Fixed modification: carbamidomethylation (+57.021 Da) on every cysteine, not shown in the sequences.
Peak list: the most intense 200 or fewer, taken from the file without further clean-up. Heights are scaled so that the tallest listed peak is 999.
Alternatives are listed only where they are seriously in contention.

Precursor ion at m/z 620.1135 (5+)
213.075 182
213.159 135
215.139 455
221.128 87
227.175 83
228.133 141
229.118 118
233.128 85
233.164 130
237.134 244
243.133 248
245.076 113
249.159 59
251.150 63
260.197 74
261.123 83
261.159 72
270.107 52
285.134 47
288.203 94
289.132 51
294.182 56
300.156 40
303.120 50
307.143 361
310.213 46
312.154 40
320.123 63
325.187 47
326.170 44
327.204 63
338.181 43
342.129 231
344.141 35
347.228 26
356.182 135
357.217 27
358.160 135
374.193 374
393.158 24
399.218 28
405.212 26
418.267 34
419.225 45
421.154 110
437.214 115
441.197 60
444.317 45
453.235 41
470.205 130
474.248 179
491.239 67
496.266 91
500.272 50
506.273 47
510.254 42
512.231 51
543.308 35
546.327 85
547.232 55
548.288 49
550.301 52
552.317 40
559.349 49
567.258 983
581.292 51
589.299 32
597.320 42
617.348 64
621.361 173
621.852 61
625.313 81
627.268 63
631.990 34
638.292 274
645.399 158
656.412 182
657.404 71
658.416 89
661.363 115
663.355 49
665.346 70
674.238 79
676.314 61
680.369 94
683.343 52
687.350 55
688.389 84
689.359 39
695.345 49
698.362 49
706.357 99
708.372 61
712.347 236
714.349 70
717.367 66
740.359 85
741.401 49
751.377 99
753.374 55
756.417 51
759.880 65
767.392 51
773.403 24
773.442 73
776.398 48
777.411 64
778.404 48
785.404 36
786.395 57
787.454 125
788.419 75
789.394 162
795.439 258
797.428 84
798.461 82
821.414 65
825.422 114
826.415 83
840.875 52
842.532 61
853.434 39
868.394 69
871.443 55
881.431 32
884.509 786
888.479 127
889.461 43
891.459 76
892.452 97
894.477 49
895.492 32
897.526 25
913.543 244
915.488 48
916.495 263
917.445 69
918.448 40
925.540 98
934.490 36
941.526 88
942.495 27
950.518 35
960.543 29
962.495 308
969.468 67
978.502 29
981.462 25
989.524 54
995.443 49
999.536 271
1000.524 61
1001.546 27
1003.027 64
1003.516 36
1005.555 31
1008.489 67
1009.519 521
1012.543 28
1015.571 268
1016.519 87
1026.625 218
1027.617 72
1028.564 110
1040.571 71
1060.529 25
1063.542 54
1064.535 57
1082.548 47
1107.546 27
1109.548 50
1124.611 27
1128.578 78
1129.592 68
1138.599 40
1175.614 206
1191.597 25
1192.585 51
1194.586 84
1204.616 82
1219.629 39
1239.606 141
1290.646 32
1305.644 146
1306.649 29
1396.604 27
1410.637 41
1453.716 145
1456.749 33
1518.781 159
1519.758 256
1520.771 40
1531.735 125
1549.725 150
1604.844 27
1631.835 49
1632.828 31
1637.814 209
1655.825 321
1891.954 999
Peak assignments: 307.143 (y2); 470.205 (y3); 567.258 (y4); 638.292 (y5); 751.377 (y6); 995.443 (y8); 237.134 (b2); 374.193 (b3); 785.404 (b7); 1891.954 (b17); 1003.027 (b18(2+)); 289.132 (y2-H2O); 356.182 (b3-H2O); 453.235 (b4-H2O); 767.392 (b7-H2O); 1305.644 (b24-NH3(2+)); 300.156 (AID internal); 325.187 (PNL internal); 326.170 (DIP internal); 342.129 (PDE internal); 358.160 (DEL internal); 421.154 (PYC internal); 437.214 (HAID internal); 441.197 (DIPD internal)
Candidate: VHHPNLSVSSFHIHAIDIPDELAPYCK
How sure: 0.90
Runners-up: none close
Chemical formula: C140H210N38O40S
Share of listed intensity explained: 24%
Cleavages seen: 11 of 26
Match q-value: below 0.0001
Species: Schistosoma mansoni
Order not fixed by the main ion series: V1-H2, P4-S7, V8-D17, D20-E21, C26-K27

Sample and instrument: Source species: Schistosoma mansoni. Experimental condition: material: male head; time: adult, 45 days after mouse infection; sex: male. The peptides come from proteins digested with trypsin.